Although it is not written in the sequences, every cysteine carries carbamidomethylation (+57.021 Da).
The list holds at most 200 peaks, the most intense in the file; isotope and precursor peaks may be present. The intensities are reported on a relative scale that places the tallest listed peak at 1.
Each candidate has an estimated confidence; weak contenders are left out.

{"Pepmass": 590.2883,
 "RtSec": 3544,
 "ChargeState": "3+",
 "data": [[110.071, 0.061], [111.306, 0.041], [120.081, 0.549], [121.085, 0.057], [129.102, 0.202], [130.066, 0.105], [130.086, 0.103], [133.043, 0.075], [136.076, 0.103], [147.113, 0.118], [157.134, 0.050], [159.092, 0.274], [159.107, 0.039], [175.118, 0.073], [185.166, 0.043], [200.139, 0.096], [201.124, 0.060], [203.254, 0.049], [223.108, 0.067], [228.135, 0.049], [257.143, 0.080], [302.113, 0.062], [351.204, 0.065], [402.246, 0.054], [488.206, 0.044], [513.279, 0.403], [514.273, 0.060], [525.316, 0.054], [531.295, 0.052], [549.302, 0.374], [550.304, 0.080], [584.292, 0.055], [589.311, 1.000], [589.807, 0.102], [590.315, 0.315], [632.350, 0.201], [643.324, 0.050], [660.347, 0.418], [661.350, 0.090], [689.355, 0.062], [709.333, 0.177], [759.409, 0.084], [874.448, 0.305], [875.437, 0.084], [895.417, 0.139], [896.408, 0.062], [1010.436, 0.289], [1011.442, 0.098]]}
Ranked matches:
- RS[Formyl]IQFVDWCPTGFK | moderate, 70%
- [Formyl]-RSIQFVDWCPTGFK | very weak, 20%
Ion assignments, taking the likeliest candidate: Imm-F = 120.08, Imm-F isotope = 121.09, y1-H2O+ = 129.10, y1-NH3+ = 130.09, Imm-C(cam) = 133.04, y1+ = 147.11, Imm-W = 159.09, b4++ = 257.14, DW internal = 302.11, y3+ = 351.20, b4+ = 513.28, y5-H2O+ = 531.30, y5+ = 549.30, y5+ isotope = 550.30, p-H2O+++ = 584.29, a5+ = 632.35, b5-NH3+ = 643.32, b5+ = 660.35, b5+ isotope = 661.35, y6+ = 709.33, b6+ = 759.41, b7+ = 874.45, y7+ = 895.42, y8+ = 1010.44, y8+ isotope = 1011.44

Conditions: Species in the dataset: Homo sapiens and Mus musculus. Sample details: strain: C57BL/6; material: cerebellum; genotype: Sacs knockout; extract: whole tissue lysate (8 M urea); method: Orbitrap Exploris 480. Proteolytic enzyme: trypsin. Note that fragmentation was by HCD.